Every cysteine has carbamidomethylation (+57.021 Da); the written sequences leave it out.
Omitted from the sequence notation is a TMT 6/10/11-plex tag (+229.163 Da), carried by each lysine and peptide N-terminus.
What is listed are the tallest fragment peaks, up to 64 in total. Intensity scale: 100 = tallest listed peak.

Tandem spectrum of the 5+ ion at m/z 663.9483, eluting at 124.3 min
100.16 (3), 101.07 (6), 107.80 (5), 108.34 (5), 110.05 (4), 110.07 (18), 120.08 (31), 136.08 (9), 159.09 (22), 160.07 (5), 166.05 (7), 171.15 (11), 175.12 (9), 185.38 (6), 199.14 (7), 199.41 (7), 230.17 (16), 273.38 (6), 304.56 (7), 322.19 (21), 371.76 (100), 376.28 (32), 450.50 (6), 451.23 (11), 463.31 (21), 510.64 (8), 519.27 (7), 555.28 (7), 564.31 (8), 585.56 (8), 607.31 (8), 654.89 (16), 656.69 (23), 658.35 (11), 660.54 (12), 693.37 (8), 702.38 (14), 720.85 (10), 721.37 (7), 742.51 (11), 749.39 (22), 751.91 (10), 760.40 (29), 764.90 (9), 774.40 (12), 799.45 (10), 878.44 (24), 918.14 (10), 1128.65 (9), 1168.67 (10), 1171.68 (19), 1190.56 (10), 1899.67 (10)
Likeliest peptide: SLTNDWEDHLAVKHFSVEGQLEFR (90%)
Molecular formula: C144[13C]8H229N37[15N]2O44; Calculated mass: 3314.7090 Da; Cleavages seen: 11 of 23; Measured neutral mass: 3314.705 Da; Residues whose order the peaks leave open: S1-D5, W6-D8, H9-L10, A11-K13, F15-V17, G19-Q20
Peaks accounted for:
- imm F, 120.08
- b5, 760.40
- y7, 878.44
- b13³⁺, 656.69
- imm W, 159.09
- y6, 749.39
- y2, 322.19
- imm H, 110.07
- whole tag, 230.17
- b14³⁺, 702.38
- parent-NH3⁵⁺, 660.54
- y3, 451.23
- b8, 1190.56
- b10²⁺, 720.85
- b20³⁺, 918.14
- y1, 175.12
- y4, 564.31
- imm Q, 101.07

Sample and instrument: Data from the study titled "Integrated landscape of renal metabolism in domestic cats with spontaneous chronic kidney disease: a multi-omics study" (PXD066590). Source organism: Felis catus. The sample: material: kidney medulla. The protease here was trypsin. Acquisition instrument: Orbitrap Fusion Lumos.